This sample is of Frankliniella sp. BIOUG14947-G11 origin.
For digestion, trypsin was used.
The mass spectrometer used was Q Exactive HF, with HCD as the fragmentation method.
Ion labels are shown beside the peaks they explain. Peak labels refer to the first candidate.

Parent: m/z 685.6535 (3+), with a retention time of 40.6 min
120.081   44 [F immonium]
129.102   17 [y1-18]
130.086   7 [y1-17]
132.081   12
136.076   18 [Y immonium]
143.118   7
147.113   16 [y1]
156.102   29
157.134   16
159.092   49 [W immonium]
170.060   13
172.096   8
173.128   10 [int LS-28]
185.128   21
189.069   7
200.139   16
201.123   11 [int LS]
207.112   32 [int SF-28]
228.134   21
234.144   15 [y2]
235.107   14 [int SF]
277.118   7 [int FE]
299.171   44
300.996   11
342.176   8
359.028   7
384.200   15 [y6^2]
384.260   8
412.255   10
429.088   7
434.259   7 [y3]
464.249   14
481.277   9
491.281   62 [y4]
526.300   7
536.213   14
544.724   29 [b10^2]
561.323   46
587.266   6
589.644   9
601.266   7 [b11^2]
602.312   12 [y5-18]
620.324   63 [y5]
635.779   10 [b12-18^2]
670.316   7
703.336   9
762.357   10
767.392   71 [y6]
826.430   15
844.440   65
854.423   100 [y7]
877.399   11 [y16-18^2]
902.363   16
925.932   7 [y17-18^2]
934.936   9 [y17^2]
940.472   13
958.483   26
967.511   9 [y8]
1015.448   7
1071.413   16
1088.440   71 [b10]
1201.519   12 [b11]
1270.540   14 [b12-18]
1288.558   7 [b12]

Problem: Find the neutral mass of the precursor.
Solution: The neutral mass is 2053.939 Da, from (m/z − 1.00728) × 3.

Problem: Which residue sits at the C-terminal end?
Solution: K = lysine.

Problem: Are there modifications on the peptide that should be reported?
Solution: Yes. On the peptide: lactylation on K16.

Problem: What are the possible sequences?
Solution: WPSHYTSGGDLSFEGK(lac)SK
Match confidence: high

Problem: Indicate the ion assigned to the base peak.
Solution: For m/z 854.423, the assignment is y7: the last 7 residues (SFEGKSK), charge 1+.

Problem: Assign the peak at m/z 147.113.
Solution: m/z 147.113 is labelled y1, which refers to the last residue (K), charge 1+.

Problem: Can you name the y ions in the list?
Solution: y1, y2, y3, y4, y5, y6, y7, y8 and y17.

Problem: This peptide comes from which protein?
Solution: Apolipophorins (LOC113210405, A0A9C6UD72, Frankliniella occidentalis), residues 3161 to 3178; the same sequence is also encoded elsewhere (other genes: 2).